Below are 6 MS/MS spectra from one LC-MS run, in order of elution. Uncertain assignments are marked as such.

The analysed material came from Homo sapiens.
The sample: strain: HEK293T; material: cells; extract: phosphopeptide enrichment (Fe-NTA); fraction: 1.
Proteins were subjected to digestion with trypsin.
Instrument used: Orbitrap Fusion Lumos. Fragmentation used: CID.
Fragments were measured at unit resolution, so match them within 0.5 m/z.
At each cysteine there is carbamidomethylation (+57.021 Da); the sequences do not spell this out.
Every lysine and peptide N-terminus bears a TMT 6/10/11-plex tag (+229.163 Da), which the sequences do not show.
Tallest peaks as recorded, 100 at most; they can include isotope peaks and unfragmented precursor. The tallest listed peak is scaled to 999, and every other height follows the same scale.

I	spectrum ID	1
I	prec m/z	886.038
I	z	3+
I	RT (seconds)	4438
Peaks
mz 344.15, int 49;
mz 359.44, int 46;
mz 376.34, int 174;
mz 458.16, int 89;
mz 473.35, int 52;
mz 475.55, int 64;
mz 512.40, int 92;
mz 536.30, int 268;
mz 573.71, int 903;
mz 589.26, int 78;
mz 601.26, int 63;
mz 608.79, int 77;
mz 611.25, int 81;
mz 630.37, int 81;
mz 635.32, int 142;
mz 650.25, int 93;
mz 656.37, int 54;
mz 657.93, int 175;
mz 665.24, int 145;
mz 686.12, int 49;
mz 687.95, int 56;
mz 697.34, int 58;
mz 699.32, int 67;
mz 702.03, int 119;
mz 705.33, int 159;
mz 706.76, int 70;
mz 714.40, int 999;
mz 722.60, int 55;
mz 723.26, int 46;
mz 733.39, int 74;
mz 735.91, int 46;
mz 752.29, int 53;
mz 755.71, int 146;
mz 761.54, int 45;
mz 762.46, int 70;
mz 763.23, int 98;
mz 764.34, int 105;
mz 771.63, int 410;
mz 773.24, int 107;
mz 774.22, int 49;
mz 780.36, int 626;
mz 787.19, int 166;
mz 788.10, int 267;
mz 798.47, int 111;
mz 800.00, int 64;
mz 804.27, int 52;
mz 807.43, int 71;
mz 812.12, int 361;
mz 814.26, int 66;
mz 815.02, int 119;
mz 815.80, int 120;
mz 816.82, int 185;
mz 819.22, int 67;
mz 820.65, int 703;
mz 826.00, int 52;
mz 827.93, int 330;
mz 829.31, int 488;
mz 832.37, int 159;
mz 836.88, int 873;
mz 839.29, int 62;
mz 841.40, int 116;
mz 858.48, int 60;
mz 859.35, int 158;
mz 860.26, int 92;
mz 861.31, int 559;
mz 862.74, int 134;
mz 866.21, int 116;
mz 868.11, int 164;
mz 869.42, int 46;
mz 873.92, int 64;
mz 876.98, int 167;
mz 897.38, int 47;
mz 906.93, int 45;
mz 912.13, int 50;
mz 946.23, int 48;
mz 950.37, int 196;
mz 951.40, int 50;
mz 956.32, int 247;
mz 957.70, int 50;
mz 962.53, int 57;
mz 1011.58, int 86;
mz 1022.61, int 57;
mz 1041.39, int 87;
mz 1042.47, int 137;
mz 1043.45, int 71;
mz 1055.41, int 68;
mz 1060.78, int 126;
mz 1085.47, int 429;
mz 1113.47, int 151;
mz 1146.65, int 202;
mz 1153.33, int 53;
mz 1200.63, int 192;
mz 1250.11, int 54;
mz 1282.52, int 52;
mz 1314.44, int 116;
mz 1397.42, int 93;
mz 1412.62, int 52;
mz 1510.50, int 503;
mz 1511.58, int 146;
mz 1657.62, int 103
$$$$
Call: SDS(ph)ES(ph)EEEDLPVGEEVCK
Confidence: favoured
Close rivals: S(ph)DS(ph)ESEEEDLPVGEEVCK [outside chance]; S(ph)DSES(ph)EEEDLPVGEEVCK [outside chance]
Source protein: Insulin receptor substrate 4 (IRS4, O14654) | Position in protein: 64-81 | Species: Homo sapiens
Peak annotations, taking the likeliest candidate: 376.34 (y1); 536.30 (y2); 573.71 (y8++); 630.37 (y9++ or b4-H3PO4); 635.32 (y3); 650.25 (b9-H3PO4++); 687.95 (y10++); 699.32 (b9++); 706.76 (b10-H3PO4++); 752.29 (y11++); 755.71 (b10++ or b11-H3PO4++); 764.34 (y4); 804.27 (b11++); 816.82 (y12++); 950.37 (y6); 951.40 (y6 M+1); 962.53 (b15-H3PO4++); 1011.58 (b15++); 1055.41 (b7-H3PO4); 1060.78 (b16++); 1146.65 (y8); 1153.33 (b7); 1282.52 (b8); 1397.42 (b9); 1412.62 (b10-H3PO4); 1510.50 (b10); 1511.58 (b10 M+1)

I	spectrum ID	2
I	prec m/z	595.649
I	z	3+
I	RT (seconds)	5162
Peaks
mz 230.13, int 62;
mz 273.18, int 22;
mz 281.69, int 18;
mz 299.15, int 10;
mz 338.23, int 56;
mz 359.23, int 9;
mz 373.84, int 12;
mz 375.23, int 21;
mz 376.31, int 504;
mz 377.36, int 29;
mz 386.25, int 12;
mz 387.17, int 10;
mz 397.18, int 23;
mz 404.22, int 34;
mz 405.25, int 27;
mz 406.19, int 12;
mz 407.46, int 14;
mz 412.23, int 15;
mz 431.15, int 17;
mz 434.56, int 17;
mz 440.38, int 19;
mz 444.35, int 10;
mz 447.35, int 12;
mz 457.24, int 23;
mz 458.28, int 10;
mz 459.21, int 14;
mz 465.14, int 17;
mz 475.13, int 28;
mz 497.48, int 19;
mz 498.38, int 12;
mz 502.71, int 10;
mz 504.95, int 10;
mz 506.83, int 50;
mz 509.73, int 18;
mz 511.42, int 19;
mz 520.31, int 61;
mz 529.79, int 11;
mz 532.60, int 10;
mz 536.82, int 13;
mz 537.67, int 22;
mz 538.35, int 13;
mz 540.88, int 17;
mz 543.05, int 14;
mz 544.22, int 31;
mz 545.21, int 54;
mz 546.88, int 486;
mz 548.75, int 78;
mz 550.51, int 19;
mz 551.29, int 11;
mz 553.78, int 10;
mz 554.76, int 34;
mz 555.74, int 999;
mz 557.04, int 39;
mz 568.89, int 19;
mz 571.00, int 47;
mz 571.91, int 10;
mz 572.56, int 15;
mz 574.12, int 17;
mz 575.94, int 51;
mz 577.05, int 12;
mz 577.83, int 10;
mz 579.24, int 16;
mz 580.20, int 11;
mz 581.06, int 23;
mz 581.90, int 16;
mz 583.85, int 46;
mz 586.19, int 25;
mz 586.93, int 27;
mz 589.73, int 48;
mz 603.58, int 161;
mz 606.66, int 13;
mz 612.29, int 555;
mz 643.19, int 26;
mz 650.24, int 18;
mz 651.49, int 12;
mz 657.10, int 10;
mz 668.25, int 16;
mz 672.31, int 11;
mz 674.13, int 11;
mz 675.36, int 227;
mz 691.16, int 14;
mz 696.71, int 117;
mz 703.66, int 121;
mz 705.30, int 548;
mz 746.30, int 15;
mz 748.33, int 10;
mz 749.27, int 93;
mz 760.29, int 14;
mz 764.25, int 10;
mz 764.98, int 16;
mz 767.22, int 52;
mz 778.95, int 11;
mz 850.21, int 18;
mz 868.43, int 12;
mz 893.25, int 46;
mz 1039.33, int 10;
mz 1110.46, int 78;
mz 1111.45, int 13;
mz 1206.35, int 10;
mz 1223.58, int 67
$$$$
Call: S(ph)PSSVTGNALWK
Confidence: favoured
Close rivals: SPS(ph)SVTGNALWK [outside chance]
Source protein: Telomeric repeat-binding factor 2-interacting protein 1 (TERF2IP, Q9NYB0) | Position in protein: 154-165 | Species: Homo sapiens
Peak annotations, taking the likeliest candidate: 338.23 (y3++); 376.31 (y1); 377.36 (y1 M+1); 397.18 (b1); 506.83 (b9-H3PO4++); 520.31 (b8++); 544.22 (y2-H2O); 545.21 (y2-NH3); 546.88 (b9-H2O++); 555.74 (b9++); 612.29 (b10++); 675.36 (y3); 696.71 (b11-H2O++ or b11-NH3++); 705.30 (b11++); 749.27 (b5-H2O); 767.22 (b5); 1110.46 (b9); 1111.45 (b9 M+1); 1223.58 (b10)

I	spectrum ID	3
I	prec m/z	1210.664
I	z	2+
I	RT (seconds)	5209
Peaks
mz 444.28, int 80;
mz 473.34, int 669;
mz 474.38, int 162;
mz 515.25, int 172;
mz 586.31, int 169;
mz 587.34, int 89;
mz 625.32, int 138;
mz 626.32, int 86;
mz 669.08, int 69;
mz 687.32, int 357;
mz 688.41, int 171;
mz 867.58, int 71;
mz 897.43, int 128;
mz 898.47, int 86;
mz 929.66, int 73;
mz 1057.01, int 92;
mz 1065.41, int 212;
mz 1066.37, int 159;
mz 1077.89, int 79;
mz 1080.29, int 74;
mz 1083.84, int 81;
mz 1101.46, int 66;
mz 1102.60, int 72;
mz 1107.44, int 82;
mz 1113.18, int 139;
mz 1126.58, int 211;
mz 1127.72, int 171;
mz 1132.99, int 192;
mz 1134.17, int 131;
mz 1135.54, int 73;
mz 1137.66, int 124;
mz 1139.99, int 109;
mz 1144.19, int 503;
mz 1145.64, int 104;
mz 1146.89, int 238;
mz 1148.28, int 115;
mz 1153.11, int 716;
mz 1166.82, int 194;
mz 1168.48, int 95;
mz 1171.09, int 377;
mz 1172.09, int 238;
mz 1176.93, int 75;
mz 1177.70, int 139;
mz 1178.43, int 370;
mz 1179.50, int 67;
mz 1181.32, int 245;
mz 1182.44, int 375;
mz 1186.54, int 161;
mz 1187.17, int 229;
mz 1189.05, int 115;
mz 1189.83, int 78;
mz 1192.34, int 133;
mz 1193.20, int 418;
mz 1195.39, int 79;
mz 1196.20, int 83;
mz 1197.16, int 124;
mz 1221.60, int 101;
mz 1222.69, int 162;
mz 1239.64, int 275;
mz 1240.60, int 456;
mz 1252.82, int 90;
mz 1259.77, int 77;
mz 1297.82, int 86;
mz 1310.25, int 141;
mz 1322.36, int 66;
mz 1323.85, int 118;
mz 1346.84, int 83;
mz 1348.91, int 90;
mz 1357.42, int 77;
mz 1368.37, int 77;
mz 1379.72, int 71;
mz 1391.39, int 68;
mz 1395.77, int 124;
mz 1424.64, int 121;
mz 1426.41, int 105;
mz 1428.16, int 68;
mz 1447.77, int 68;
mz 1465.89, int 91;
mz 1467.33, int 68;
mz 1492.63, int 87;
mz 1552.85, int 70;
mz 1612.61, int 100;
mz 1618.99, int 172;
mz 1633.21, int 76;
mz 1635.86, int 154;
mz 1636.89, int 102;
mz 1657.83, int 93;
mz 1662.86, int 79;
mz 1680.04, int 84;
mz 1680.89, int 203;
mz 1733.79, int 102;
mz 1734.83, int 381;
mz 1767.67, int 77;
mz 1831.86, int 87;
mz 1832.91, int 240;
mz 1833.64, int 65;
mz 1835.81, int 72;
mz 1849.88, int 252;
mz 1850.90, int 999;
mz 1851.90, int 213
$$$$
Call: TIAATPIQTLPQSQST(ph)PK
Confidence: favoured
Close rivals: TIAATPIQTLPQSQS(ph)TPK [outside chance]
Source protein: POU domain, class 2, transcription factor 1 (POU2F1, P14859) | Position in protein: 255-272 | Species: Homo sapiens
Peak annotations, taking the likeliest candidate: 444.28 (b2); 473.34 (y2); 474.38 (y2 M+1); 515.25 (b3); 586.31 (b4); 687.32 (b5); 688.41 (b5 M+1); 867.58 (y13++); 897.43 (b7); 898.47 (b7 M+1); 1126.58 (b9); 1127.72 (b9 M+1); 1221.60 (b10-H2O); 1222.69 (b10-NH3); 1239.64 (b10); 1395.77 (y10); 1447.77 (b12-NH3); 1635.86 (y13-H3PO4); 1662.86 (b14-NH3); 1733.79 (y13); 1849.88 (b16-H3PO4)

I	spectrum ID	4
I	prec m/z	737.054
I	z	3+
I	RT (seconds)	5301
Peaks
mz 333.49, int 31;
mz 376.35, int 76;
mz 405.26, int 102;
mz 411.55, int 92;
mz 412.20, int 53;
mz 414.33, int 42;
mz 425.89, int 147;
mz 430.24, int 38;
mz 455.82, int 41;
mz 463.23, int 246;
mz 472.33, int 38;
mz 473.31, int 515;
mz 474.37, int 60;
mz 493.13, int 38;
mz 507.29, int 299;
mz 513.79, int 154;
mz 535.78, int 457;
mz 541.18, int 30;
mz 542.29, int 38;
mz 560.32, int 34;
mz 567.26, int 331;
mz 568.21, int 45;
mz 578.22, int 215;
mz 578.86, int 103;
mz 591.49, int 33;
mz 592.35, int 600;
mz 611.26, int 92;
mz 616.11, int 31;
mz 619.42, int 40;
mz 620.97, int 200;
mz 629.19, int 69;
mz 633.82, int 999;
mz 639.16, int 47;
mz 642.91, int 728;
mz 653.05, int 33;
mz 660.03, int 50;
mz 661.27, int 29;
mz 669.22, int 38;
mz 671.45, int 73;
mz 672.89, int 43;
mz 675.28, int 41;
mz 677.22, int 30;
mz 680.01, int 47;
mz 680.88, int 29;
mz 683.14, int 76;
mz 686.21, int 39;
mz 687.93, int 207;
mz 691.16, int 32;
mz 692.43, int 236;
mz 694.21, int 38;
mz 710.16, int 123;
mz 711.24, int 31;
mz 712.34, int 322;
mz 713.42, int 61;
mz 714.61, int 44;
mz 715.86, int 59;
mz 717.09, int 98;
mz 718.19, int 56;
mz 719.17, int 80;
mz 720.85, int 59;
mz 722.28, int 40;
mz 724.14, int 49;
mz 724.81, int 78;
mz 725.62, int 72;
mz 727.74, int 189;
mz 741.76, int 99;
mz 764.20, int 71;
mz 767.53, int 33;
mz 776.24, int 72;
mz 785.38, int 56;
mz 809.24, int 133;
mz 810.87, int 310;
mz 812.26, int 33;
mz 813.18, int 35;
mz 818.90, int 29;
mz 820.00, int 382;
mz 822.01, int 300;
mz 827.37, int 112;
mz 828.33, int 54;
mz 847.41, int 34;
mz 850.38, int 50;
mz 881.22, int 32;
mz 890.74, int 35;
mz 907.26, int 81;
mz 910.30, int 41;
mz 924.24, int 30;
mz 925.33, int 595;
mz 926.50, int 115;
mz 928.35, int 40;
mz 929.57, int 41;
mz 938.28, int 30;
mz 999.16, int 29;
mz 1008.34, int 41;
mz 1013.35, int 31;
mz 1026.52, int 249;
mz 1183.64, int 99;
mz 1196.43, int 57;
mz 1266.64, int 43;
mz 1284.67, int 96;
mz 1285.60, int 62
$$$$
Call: SLHPWYGITPTSS(ph)PK
Confidence: favoured
Close rivals: SLHPWYGITPTS(ph)SPK [outside chance]
Source protein: MICAL-like protein 1 (MICALL1, Q8N3F8) | Position in protein: 459-473 | Species: Homo sapiens
Peak annotations, taking the likeliest candidate: 376.35 (y1); 425.89 (b5++); 430.24 (b2); 463.23 (y6++); 473.31 (y2); 474.37 (y2 M+1); 507.29 (b6++); 513.79 (y7++); 535.78 (b7++); 542.29 (y3-H3PO4); 567.26 (b3); 568.21 (b3 M+1); 592.35 (b8++); 633.82 (b9-H2O++); 642.91 (b9++); 741.76 (b11++); 820.00 (b13-H3PO4++); 822.01 (y12++); 827.37 (y6-H3PO4); 850.38 (b5); 925.33 (y6); 926.50 (y6 M+1); 1026.52 (y7); 1183.64 (b8); 1284.67 (b9); 1285.60 (b9 M+1)

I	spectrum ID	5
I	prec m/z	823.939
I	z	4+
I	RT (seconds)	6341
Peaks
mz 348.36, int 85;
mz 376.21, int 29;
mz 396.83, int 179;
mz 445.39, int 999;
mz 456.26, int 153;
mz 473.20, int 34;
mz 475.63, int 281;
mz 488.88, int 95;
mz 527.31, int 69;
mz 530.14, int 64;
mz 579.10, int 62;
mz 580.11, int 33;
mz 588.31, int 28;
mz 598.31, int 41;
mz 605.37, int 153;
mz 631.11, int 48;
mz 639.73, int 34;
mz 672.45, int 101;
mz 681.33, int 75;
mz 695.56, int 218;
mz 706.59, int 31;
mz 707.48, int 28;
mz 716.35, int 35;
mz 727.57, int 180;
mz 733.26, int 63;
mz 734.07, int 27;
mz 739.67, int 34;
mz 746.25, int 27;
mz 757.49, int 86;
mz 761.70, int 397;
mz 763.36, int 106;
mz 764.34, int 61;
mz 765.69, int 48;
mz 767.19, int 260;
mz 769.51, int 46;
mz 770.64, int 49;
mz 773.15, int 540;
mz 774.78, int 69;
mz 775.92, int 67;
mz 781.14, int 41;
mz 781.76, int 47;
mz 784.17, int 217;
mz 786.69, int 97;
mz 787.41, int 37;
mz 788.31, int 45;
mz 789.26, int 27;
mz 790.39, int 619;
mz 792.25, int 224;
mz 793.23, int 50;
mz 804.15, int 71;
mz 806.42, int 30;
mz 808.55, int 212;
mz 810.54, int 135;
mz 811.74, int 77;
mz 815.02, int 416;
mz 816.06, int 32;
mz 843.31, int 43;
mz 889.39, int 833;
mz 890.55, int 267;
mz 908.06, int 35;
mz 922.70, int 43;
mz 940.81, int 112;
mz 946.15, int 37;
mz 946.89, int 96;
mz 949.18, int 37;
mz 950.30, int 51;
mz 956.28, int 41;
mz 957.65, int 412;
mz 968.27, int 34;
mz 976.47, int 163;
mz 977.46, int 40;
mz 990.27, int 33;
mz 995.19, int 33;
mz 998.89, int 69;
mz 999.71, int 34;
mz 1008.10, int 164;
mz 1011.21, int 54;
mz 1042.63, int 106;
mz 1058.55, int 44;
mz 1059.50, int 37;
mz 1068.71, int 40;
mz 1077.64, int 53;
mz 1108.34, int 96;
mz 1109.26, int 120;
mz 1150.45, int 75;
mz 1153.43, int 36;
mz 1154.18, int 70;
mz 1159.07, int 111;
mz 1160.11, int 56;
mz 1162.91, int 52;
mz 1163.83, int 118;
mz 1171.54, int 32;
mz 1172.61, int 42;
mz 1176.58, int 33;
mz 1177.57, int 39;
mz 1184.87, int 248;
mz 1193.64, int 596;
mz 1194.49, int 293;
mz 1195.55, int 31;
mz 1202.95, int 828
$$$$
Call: LSGINEIPRPFS(ph)PPVTSNTSPPPAAPLAR
Confidence: secure
Modified residues: phosphorylation on S12 | Elemental formula: C142[13C]4H236N38[15N]O45P | Source protein: F-BAR domain only protein 2 (FCHO2, Q0JRZ9) | Position in protein: 477-505 | Species: Homo sapiens
Peak annotations: 348.36 (y7++); 396.83 (y8++); 445.39 (y9++); 456.26 (y4); 488.88 (y10++); 527.31 (y5); 598.31 (y6); 605.37 (b9++); 695.56 (y7); 727.57 (b11++); 761.70 (b12-H3PO4++); 792.25 (y8); 793.23 (y8 M+1); 810.54 (b13-H3PO4++); 843.31 (b6); 889.39 (y9); 890.55 (y9 M+1); 957.65 (b15++); 976.47 (y10); 977.46 (y10 M+1); 1008.10 (b16++); 1042.63 (y20++ or b17-H2O++); 1077.64 (y11); 1108.34 (b18++); 1159.07 (b19++); 1193.64 (b20-H2O++); 1202.95 (b20++)

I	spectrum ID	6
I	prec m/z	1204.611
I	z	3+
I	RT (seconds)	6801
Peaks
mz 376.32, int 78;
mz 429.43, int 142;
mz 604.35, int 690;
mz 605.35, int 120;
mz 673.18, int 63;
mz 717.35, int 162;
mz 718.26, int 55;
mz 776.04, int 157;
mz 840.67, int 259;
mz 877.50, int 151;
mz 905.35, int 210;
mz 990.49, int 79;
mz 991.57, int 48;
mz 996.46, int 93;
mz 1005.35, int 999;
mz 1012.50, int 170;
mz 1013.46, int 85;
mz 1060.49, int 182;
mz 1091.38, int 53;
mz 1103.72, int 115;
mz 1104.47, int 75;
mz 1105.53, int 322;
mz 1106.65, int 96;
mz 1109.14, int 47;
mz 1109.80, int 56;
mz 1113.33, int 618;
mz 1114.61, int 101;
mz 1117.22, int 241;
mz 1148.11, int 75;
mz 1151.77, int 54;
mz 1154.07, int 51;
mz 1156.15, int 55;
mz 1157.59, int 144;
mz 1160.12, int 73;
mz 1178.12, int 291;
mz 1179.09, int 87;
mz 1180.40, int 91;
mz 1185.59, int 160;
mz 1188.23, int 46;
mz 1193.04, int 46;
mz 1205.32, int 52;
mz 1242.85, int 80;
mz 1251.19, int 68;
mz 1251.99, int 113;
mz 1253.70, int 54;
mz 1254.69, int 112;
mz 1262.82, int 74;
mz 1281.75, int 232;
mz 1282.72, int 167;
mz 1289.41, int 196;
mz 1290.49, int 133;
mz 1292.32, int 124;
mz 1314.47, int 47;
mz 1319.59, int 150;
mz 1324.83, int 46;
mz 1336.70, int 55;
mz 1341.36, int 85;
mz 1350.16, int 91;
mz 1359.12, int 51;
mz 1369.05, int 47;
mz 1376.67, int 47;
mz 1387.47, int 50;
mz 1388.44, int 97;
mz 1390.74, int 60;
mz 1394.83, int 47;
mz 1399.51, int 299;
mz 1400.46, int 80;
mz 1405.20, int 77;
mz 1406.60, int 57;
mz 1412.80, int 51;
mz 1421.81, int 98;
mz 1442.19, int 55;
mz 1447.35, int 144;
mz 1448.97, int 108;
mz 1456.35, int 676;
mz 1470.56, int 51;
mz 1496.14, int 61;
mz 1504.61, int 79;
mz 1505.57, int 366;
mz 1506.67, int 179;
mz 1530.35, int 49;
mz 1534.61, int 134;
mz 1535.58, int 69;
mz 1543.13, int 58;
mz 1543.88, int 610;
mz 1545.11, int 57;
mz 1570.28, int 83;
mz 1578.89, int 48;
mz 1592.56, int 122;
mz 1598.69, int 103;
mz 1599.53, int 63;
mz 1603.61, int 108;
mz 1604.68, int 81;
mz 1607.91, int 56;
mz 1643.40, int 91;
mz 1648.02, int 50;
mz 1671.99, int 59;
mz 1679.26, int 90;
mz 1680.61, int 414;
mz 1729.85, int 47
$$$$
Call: AQPFGFIDS(ph)DTDAEEERIPATPVVIPMK
Confidence: favoured
Close rivals: AQPFGFIDSDT(ph)DAEEERIPATPVVIPMK [outside chance]
Source protein: Mediator of DNA damage checkpoint protein 1 (MDC1, Q14676) | Position in protein: 321-348 | Species: Homo sapiens
Peak annotations, taking the likeliest candidate: 376.32 (y1); 604.35 (y3); 605.35 (y3 M+1); 673.18 (b4); 717.35 (y4); 718.26 (y4 M+1); 776.04 (y12++); 840.67 (y13++); 877.50 (b6); 905.35 (y14++); 990.49 (b7); 991.57 (b7 M+1); 1005.35 (y16++); 1012.50 (y7); 1013.46 (y7 M+1); 1060.49 (b17-H3PO4++); 1105.53 (b8); 1106.65 (b8 M+1); 1113.33 (y18++); 1117.22 (b18-H3PO4++); 1251.99 (b21-H3PO4++); 1262.82 (y21-H3PO4++); 1281.75 (y10); 1282.72 (y10 M+1); 1350.16 (b23-H3PO4++); 1387.47 (b10); 1390.74 (b11-H3PO4); 1394.83 (y11); 1399.51 (b24-H3PO4++); 1505.57 (b12-H3PO4); 1506.67 (b12-H3PO4 M+1); 1543.88 (y25++); 1570.28 (b27-H3PO4++); 1592.56 (y26++); 1603.61 (b12); 1604.68 (b12 M+1)